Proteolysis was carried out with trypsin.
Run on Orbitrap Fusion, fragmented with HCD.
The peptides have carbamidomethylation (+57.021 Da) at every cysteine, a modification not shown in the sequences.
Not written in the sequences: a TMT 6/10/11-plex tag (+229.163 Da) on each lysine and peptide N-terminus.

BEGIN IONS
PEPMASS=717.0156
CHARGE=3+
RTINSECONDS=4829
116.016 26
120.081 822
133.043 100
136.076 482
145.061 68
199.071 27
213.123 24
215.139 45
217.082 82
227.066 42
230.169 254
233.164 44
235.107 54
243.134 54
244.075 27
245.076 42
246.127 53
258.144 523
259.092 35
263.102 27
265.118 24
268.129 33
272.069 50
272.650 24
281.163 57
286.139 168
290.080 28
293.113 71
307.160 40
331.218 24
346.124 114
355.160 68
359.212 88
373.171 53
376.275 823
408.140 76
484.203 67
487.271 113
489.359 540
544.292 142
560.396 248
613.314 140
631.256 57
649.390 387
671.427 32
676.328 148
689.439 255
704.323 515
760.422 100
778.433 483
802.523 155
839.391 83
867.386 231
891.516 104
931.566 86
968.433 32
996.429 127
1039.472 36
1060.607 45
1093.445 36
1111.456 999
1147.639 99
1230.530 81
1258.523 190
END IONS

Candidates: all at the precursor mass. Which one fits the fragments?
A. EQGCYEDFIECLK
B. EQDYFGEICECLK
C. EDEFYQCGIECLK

EQGCYEDFIECLK, choice A. Matched b and y ions: 13 for A, 6 for B and 7 for C.

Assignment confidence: 99%
Peak assignments: 120.081 F immonium, 133.043 C(cam) immonium, 136.076 Y immonium, 215.139 internal IE-CO, 217.082 internal ED-CO, 227.066 internal ED-H2O, 230.169 cleaved tag, 235.107 internal DF-CO, 243.134 internal IE, 245.076 internal ED, 263.102 internal DF, 265.118 internal YE-CO, 272.069 internal EC-H2O, 290.080 internal EC, 293.113 internal YE, 331.218 a1+, 359.212 b1+, 376.275 y1+, 408.140 internal YED, 487.271 b2+, 489.359 y2+, 544.292 b3+, 649.390 y3+, 676.328 a4+, 704.323 b4+, 760.422 y4-H2O+, 778.433 y4+, 839.391 a5+, 867.386 b5+, 891.516 y5+, 968.433 a6+, 996.429 b6+, 1093.445 b7-H2O+, 1111.456 b7+, 1230.530 a8+, 1258.523 b8+